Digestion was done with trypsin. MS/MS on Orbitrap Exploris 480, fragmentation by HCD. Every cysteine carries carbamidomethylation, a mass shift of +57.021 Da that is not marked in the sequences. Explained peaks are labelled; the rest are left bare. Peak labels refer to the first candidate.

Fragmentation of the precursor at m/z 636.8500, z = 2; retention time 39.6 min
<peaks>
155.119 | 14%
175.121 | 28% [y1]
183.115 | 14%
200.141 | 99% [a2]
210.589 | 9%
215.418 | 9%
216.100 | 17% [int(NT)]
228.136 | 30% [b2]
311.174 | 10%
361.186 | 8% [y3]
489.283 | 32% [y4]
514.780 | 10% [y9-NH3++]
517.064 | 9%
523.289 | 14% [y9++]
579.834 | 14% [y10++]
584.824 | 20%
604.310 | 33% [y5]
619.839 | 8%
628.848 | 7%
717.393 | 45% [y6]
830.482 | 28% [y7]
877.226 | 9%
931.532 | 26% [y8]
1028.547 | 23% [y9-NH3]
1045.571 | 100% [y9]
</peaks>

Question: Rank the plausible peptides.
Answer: NINTLLDKADR (high, 99%)